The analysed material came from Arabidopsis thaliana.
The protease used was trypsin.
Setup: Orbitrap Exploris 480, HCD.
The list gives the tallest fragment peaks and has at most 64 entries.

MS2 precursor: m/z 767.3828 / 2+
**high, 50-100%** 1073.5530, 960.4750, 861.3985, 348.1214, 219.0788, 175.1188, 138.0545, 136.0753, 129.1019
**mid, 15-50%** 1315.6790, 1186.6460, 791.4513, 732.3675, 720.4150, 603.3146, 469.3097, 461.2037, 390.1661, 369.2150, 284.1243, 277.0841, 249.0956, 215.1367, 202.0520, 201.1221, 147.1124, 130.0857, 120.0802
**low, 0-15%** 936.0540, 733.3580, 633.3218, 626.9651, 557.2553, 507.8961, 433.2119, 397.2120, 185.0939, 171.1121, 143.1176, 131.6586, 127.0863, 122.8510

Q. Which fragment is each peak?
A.
- y1, 175.12
- y5, 603.31
- y6, 732.37
- y7, 861.40
- y8, 960.48
- y9, 1073.55
- y10, 1186.65
- y11, 1315.68
- b2, 219.08
- b3, 348.12
- b4, 461.20
- b3-CH4SO, 284.12
- a4, 433.21
- M(ox)E internal, 277.08
- M(ox)EI internal, 390.17

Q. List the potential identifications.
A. {"AM(ox)EILVEESNVQR": "almost certain, 99%"}

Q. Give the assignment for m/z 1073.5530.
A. m/z 1073.5530: y9, the last 9 residues (LVEESNVQR), charge 1+.

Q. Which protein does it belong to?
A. Serine/threonine-protein phosphatase PP-X isozyme 1 (PPX1, P48529), residues 29 to 41; the same sequence is also encoded elsewhere (other genes: 2).